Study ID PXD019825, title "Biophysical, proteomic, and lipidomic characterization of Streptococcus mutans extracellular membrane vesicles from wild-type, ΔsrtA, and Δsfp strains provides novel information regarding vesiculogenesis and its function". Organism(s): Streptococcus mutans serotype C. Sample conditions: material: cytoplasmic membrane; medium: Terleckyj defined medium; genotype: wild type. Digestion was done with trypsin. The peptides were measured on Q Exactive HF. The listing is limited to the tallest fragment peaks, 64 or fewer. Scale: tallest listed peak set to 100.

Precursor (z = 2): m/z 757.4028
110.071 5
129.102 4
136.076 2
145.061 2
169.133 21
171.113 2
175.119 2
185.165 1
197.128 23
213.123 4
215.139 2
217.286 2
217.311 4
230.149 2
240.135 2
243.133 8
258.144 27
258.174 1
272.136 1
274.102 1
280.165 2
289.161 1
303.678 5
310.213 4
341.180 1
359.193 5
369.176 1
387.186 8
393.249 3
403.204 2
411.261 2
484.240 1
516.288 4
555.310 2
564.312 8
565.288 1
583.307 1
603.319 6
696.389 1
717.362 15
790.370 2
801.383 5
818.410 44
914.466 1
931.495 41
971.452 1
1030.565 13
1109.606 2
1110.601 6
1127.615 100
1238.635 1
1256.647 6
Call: SGLEPVITNSLNNR - 99%
Mods: none | Formula: C63H108N20O23 | Species: Streptococcus mutans | Observed mass: 1512.791 Da
Ion assignments: 175.119 y1 +R, 289.161 y2 +N, 403.204 y3 +N, 516.288 y4 +L, 603.319 y5 +S, 717.362 y6 +N, 818.410 y7 +T, 931.495 y8 +I, 1030.565 y9 +V, 1127.615 y10 +P, 564.312 y10²⁺, 1256.647 y11 +E, 145.061 b2 +SG, 258.144 b3 +L, 387.186 b4 +E, 484.240 b5 +P, 583.307 b6 +V, 696.389 b7 +I, 272.136 y2-NH3, 801.383 y7-NH3, 914.466 y8-NH3, 1109.606 y10-H2O, 555.310 y10-H2O²⁺, 1238.635 y11-H2O, 240.135 b3-H2O, 369.176 b4-H2O, 230.149 a3, 359.193 a4, 169.133 int PV-CO, 171.113 int GL, 197.128 int PV, 215.139 int IT, 243.133 int LE, 310.213 int PVI, 411.261 int PVIT